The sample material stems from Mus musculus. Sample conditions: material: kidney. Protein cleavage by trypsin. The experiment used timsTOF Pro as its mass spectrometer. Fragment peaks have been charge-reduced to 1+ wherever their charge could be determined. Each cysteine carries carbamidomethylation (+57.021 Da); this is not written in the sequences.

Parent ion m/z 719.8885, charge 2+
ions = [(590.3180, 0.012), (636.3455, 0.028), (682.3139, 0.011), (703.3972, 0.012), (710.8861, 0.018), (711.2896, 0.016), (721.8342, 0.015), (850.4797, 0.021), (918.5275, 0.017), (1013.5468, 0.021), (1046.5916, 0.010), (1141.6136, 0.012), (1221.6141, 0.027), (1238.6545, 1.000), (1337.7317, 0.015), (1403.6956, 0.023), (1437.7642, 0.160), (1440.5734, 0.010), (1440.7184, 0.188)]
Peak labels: 636.3455 (y6), 850.4797 (y7), 1013.5468 (y8), 1141.6136 (y9), 1238.6545 (y10), 1337.7317 (y11), 1221.6141 (y10-NH3), 710.8861 (prec-H2O^2)
Proposed peptide: TVPQYK[+86.0368]YAAGVR [highly likely]
Modifications: hydroxyisobutyrylation on K6; Calculated mass: 1437.7616 Da; Matched intensity: 71%; Cleavages seen: 6 of 11; Protein: Polyadenylate-binding protein 1 (Pabpc1, P29341); Position in protein: 507-518; Precursor neutral mass: 1437.762 Da